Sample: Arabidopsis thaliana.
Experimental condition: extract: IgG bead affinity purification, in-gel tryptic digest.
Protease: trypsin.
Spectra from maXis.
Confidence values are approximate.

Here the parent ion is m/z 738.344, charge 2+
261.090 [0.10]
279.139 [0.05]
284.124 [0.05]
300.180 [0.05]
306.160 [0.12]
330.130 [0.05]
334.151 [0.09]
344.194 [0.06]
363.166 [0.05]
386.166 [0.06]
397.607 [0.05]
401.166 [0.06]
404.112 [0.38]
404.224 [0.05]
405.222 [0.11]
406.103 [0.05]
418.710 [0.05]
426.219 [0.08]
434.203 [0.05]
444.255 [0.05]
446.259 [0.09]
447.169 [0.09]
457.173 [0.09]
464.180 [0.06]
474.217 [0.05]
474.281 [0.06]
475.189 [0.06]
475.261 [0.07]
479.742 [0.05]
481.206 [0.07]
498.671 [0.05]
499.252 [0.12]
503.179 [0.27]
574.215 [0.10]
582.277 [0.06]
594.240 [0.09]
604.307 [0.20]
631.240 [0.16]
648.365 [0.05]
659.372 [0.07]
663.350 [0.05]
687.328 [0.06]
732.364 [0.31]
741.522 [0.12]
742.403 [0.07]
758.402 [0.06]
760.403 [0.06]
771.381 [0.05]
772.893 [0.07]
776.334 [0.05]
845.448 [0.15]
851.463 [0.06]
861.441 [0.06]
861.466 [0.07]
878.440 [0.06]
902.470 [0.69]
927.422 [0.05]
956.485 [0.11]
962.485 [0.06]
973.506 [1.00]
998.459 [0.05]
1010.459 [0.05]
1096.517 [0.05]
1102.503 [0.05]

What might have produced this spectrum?
(ac)-MDDVAGLQEAAGTR
Certainty: 99%

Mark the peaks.
a2 261.090 | internal DDV 330.130 | internal DDVA 401.166 | b3 404.112 | y4 404.224 | a4 475.189 | y5 475.261 | b4 503.179 | b5 574.215 | y6 604.307 | b6 631.240 | y7 732.364 | y8 845.448 | y9 902.470 | y10-NH3 956.485 | y10 973.506